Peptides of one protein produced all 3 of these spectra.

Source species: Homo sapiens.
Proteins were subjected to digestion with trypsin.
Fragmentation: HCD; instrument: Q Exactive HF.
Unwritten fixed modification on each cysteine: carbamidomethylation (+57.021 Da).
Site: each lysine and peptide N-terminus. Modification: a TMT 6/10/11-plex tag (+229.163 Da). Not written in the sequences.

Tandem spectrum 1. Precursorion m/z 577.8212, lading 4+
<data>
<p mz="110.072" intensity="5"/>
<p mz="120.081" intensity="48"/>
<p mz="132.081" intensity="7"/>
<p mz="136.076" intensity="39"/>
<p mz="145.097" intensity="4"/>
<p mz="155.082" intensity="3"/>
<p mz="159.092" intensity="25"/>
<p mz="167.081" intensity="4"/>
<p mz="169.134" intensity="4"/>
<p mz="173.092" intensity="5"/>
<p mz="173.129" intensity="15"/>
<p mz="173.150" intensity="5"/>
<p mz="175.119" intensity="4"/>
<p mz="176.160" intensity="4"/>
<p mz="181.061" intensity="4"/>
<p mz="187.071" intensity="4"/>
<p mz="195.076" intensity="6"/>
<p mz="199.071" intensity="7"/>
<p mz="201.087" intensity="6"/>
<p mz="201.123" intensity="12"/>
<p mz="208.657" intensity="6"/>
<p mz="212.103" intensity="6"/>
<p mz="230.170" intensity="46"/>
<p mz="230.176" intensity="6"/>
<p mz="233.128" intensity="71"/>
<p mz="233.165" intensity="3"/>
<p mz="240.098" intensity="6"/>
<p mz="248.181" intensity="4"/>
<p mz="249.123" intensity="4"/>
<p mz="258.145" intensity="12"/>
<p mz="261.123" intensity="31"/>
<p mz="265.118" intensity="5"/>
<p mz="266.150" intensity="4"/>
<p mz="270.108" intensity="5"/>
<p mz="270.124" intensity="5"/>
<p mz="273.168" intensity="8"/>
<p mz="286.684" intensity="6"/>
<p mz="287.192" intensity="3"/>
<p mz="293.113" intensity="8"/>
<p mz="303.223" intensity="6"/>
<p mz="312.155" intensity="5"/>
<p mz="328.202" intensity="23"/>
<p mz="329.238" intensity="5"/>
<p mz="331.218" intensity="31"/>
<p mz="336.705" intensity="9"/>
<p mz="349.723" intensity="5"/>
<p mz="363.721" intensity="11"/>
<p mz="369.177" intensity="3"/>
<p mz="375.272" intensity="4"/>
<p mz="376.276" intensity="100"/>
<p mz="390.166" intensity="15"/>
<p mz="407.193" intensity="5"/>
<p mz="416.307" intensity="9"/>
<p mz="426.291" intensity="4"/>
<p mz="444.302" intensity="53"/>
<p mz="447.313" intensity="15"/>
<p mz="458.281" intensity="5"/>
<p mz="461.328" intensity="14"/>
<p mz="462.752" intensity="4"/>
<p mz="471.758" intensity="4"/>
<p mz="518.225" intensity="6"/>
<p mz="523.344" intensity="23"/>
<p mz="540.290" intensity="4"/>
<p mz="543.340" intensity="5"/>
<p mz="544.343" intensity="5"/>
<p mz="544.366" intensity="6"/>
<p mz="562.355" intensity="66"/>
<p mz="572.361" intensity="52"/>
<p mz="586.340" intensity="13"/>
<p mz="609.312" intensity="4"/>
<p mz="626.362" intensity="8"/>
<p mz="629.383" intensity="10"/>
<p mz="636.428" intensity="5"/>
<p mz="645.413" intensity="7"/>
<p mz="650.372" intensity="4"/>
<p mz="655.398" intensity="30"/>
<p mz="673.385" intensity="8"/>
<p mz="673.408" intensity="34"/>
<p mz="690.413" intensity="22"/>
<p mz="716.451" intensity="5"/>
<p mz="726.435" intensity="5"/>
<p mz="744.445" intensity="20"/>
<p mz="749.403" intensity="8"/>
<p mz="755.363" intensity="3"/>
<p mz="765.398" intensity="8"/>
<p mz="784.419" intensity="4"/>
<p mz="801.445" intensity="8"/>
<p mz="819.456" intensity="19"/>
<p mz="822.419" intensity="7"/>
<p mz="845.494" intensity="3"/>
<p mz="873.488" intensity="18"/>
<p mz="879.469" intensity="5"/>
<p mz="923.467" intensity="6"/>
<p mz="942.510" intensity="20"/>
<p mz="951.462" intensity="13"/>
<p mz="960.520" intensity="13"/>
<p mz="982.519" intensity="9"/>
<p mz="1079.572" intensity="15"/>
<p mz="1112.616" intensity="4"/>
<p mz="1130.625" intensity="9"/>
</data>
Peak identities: 376.28 y1+, 562.36 y2+, 690.41 y3+, 819.46 y4+, 982.52 y5+, 1079.57 y6+, 540.29 y6++, 331.22 b1+, 444.30 b2+, 572.36 b3+, 673.41 b4+, 744.45 b5+, 873.49 b6+, 960.52 b7+, 1130.63 b9+, 544.34 y2-H2O+, 273.17 y2-NH3++, 673.39 y3-NH3+, 801.45 y4-H2O+, 426.29 b2-H2O+, 655.40 b4-H2O+, 726.44 b5-H2O+, 942.51 b7-H2O+, 1112.62 b9-H2O+, 303.22 a1+, 416.31 a2+, 544.37 a3+, 645.41 a4+, 716.45 a5+, 845.49 a6+, 145.10 internal TA-CO, 155.08 internal TA-H2O, 173.09 internal TA, 173.13 internal SL-CO, 201.09 internal AE, 201.12 internal SL, 233.13 internal PY-CO, 258.15 internal SLG, 261.12 internal PY, 265.12 internal YE-CO, 293.11 internal YE, 390.17 internal PYE, 518.23 internal PYEQ, 136.08 imm. Y, 159.09 imm. W, 230.17 whole tag
Suggested sequence: TIQTAESLGVPYEQWK (very strong, 99%)

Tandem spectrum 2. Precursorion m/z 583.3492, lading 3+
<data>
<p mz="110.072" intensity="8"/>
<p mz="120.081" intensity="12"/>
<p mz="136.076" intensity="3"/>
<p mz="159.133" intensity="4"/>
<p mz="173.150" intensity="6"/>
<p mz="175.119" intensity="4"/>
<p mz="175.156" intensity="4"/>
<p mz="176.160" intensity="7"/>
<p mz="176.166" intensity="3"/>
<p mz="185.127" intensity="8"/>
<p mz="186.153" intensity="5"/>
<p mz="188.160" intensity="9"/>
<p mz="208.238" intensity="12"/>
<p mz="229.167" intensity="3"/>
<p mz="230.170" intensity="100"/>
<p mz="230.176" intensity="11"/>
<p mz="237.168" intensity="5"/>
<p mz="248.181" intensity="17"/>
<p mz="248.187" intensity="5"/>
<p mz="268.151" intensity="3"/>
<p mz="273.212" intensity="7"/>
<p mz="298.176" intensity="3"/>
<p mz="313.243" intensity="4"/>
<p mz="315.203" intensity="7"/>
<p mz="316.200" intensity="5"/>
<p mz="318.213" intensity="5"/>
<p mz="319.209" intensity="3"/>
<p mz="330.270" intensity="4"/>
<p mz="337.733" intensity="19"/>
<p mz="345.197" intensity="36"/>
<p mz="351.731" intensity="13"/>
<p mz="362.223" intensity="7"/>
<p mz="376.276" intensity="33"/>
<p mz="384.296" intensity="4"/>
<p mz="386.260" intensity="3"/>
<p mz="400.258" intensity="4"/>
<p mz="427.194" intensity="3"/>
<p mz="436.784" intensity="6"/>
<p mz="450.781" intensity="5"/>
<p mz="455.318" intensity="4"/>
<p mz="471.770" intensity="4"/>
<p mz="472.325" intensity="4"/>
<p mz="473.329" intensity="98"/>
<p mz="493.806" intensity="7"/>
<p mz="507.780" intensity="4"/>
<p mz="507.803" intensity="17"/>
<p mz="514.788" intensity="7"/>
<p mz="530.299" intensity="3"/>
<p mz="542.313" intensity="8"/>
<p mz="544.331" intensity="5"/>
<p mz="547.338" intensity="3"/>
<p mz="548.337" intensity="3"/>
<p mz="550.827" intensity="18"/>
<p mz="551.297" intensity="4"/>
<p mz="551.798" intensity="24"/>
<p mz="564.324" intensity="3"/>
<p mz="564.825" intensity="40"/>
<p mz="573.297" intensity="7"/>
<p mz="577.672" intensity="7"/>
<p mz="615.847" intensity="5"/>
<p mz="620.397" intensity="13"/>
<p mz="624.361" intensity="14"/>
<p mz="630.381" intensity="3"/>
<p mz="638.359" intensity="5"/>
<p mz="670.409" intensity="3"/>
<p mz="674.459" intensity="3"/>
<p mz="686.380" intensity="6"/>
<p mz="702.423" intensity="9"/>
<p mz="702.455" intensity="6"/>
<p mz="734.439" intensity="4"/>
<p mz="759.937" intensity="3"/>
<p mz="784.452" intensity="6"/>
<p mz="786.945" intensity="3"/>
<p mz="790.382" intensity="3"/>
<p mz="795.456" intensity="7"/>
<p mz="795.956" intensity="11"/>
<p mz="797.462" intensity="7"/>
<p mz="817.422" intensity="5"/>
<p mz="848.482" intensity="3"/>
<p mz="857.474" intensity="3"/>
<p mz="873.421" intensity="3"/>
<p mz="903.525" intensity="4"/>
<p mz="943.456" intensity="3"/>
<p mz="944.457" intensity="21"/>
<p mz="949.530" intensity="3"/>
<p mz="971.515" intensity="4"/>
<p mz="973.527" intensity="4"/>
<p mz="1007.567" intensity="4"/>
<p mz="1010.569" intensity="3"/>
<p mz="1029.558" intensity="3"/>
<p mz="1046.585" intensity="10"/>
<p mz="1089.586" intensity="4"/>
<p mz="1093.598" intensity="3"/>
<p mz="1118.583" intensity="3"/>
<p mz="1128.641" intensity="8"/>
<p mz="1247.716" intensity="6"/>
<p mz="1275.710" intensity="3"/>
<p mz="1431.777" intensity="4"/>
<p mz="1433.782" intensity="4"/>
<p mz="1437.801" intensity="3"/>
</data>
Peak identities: 376.28 y1+, 473.33 y2+, 237.17 y2++, 620.40 y3+, 734.44 y4+, 848.48 y5+, 949.53 y6+, 1046.59 y7+, 702.42 y8++, 345.20 b1+, 702.46 b2+, 351.73 b2++, 400.26 b3++, 450.78 b4++, 507.80 b5++, 1128.64 b6+, 564.83 b6++, 1275.71 b7+, 638.36 b7++, 455.32 y2-H2O+, 1029.56 y7-NH3+, 514.79 y7-H2O++, 674.46 a2+, 1247.72 a7+, 577.67 prec-NH3+++, 427.19 internal PTNN, 670.41 internal KPTN, 120.08 imm. F, 230.17 whole tag
Suggested sequence: DKPTNNFPK (very strong, 99%)

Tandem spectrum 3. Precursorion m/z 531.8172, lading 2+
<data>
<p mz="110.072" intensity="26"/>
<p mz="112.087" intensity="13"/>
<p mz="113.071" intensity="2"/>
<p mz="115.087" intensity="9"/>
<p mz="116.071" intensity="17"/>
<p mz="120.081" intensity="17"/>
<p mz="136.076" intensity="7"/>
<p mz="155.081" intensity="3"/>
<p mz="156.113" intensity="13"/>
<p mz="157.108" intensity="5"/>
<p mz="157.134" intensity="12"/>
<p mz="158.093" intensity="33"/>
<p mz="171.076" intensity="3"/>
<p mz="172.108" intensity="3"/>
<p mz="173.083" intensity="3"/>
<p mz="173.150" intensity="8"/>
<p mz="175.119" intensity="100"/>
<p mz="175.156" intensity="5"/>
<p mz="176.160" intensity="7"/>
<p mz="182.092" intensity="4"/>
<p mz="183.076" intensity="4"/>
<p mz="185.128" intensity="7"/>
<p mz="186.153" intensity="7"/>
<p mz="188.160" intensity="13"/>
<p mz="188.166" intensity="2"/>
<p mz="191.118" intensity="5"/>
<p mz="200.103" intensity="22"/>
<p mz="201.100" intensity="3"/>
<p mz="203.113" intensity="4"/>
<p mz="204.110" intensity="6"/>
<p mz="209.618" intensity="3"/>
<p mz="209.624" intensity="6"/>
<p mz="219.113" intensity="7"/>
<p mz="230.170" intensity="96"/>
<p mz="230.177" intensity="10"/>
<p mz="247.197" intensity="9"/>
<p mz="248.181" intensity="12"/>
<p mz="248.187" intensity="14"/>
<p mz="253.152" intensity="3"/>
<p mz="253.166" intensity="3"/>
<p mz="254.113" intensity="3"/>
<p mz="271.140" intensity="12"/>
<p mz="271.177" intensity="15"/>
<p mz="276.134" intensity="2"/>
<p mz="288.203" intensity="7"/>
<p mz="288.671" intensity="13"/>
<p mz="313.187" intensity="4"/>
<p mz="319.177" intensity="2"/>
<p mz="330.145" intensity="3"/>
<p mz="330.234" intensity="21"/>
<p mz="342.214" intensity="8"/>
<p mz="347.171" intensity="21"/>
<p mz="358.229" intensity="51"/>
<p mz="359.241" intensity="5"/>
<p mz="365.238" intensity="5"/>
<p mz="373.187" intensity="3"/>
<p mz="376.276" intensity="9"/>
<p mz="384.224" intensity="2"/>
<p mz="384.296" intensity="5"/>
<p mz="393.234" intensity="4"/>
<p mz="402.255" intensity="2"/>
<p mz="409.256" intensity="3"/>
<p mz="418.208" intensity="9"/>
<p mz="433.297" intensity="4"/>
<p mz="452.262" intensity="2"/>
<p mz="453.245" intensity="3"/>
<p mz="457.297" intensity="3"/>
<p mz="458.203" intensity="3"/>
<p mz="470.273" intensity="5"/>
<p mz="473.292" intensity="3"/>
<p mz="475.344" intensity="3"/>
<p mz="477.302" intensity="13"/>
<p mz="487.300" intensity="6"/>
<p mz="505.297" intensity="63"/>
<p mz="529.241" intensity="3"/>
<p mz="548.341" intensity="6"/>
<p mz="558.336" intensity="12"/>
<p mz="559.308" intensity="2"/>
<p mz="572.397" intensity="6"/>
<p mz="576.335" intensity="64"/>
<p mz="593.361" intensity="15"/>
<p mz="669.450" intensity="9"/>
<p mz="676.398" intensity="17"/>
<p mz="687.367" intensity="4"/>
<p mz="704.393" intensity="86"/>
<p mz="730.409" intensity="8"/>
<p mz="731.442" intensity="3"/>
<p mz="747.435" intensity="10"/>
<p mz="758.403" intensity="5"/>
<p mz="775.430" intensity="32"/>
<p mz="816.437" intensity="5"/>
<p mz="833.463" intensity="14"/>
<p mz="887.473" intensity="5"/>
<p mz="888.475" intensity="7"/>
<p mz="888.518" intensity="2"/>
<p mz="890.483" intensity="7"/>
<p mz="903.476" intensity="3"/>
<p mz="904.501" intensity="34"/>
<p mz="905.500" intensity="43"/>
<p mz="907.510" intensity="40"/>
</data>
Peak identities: 175.12 y1+, 288.20 y2+, 359.24 y3+, 487.30 y4+, 558.34 y5+, 358.23 b1+, 505.30 b2+, 576.34 b3+, 704.39 b4+, 775.43 b5+, 888.52 b6+, 157.11 y1-H2O+, 158.09 y1-NH3+, 271.18 y2-NH3+, 342.21 y3-NH3+, 470.27 y4-NH3+, 559.31 b3-NH3+, 687.37 b4-NH3+, 758.40 b5-NH3+, 330.23 a1+, 477.30 a2+, 548.34 a3+, 676.40 a4+, 747.44 a5+, 157.13 internal AL-CO, 172.11 internal AQ-CO, 185.13 internal AL, 191.12 internal FA-CO, 200.10 internal AQ, 219.11 internal FA, 271.14 internal AQA, 313.19 internal QAL, 347.17 internal FAQ, 384.22 internal AQAL, 418.21 internal FAQA, 112.09 imm. R-NH3, 120.08 imm. F, 230.17 whole tag
Suggested sequence: QFAQALR (very strong, 99%)

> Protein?
6-phosphofructo-2-kinase/fructose-2,6-bisphosphatase 2 (PFKFB2, O60825).

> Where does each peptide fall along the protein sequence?
QFAQALR (280-286), TIQTAESLGVPYEQWK (307-322), DKPTNNFPK (447-455).

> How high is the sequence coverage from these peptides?
Together they cover 32 out of 505 residues (6%).